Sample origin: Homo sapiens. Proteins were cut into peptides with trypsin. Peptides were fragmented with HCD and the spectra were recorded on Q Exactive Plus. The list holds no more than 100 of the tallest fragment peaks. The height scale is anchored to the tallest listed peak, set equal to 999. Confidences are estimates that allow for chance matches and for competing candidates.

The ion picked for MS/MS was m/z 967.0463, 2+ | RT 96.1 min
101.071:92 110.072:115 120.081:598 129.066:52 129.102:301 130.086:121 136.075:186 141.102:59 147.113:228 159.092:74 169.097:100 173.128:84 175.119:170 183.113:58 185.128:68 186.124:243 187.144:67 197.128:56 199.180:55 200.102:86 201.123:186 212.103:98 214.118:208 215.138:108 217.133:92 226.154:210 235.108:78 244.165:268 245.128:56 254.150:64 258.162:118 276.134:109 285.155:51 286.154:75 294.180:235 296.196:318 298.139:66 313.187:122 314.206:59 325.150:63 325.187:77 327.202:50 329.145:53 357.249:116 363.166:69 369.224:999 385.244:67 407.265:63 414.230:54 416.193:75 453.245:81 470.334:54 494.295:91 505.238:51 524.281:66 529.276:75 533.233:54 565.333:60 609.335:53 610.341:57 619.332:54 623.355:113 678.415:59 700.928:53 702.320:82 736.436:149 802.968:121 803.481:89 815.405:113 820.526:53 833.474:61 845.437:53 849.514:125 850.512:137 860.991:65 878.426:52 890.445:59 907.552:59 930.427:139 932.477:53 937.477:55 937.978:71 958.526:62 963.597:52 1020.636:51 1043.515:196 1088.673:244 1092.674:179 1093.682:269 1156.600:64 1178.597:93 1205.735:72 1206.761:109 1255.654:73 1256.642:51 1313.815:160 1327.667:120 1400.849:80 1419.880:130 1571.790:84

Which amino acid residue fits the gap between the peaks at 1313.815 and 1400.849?
The two peaks differ by 87.034; this matches serine (S), residue mass 87.032.

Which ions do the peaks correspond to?
y1 +K (147.113); y2 +F (294.180); y3 +L (407.265); y4 +S (494.295); y5 +A (565.333); y6 +L (678.415); y10 (1088.673); y12 +PK (1313.815); y13 +S (1400.849); y13^2+ (700.928); y15^2+ +GF (802.968); b2 +NV (214.118); b3 +D (329.145); b5 +GF (533.233); b12 (1255.654); y1-H2O (129.102); y1-NH3 (130.086); b12-H2O^2+ (619.332); a2 (186.124); a5 (505.238); precursor-NH3^2+ (958.526); int(VTL-H2O) (296.196); int(SPK) (313.187); int(VTL) (314.206); int(LLAS) (385.244); imm F (120.081)

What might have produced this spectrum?
#1 NVDGFSPKPVTLLASLFK [99%]
Likely also present: GAFSPFGNIIDLSMDPPR, charge 2, m/z 967.47; its peaks: b2 (129.066); y1 (175.119); b3 (276.134); b4 (363.166); y3 (369.224); y6 (702.320); y7 (815.405); y8 (930.427); y9 (1043.515); y10 (1156.600); y12 (1327.667); y14 (1571.790)